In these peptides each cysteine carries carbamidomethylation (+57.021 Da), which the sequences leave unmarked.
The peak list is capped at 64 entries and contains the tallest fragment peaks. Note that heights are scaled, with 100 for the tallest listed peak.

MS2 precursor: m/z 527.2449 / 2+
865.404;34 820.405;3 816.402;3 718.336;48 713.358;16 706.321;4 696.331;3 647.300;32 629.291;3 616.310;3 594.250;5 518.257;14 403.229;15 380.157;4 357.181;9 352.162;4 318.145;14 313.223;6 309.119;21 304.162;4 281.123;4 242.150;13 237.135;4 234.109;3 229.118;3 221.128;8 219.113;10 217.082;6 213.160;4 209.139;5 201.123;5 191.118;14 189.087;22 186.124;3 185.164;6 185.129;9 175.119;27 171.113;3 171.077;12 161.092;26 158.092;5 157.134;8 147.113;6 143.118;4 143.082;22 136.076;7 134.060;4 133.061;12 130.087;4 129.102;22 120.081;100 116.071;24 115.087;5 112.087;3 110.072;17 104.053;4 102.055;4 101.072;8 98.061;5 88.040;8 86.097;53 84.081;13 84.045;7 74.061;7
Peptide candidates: {"STFAEDVER": "99%"}
Molecular formula: C44H68N12O18
Explained intensity: 53%
Bonds covered: 7 of 8
Marked peaks:
- Imm-F, 120.081
- y6, 718.336
- y7, 865.404
- y5, 647.300
- y1, 175.119
- a2, 161.092
- b2, 189.087
- y3, 403.229
- y4, 518.257
- int FA-CO, 191.118
- b3-H2O, 318.145
- b2-H2O, 171.077
- int FA, 219.113
- Imm-D, 88.040
- Imm-E-H2O, 84.045
- Imm-T, 74.061
- int VE-CO, 201.123
- y1-NH3, 158.092
- Imm-E, 102.055
- y2, 304.162
- Imm-R-NH3, 112.087
- int VE, 229.118
- y5-H2O, 629.291

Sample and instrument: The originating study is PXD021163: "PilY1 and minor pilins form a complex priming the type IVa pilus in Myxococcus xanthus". The sample under study is from Myxococcus xanthus DK 1622. Sample conditions: strain: DK1622 derivative. Proteins were cut into peptides with trypsin. Instrument = Q Exactive.